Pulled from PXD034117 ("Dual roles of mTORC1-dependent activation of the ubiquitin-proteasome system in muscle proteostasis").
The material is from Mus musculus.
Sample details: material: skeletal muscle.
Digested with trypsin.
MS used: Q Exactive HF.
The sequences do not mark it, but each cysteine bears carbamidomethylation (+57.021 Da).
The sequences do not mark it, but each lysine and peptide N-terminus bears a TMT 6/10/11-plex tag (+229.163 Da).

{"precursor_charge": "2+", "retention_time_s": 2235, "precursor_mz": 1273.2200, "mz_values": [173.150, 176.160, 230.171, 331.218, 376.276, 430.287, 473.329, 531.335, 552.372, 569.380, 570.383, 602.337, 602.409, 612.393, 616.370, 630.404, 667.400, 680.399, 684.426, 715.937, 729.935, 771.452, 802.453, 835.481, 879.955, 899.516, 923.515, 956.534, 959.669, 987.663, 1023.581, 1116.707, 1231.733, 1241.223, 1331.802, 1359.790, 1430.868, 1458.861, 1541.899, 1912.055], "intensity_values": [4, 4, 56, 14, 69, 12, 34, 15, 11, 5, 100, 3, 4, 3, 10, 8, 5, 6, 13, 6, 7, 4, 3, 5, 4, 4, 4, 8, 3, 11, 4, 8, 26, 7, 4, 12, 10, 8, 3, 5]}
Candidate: TVTVKEDQVM(ox)QQNPPK - 99%
Mods: oxidation on M10; Chemical formula: C102[13C]12H192N25[15N]3O34S; Calculated mass: 2544.4190 Da; Error: +2.5 ppm; Explained intensity: 89%; Cleavages seen: 13 of 15; Measured neutral mass: 2544.425 Da; Residues whose order the peaks leave open: M10-Q12
Labelled peaks: cleaved tag 230.171; b1 331.218; y1 376.276; b2 430.287; y2 473.329; b3 531.335; y3-H2O 552.372; y3 570.383; int(KED) 602.337; a4 602.409; b4-H2O 612.393; b4 630.404; y4-NH3 667.400; b8(2+) 680.399; y4 684.426; b9(2+) 729.935; y6-NH3 923.515; a5 959.669; b5 987.663; y7-CH4SO 1023.581; b6 1116.707; b7 1231.733; parent-CH4SO(2+) 1241.223; a8 1331.802; b8 1359.790; a9 1430.868; b9 1458.861; b10-CH4SO 1541.899; b13-CH4SO 1912.055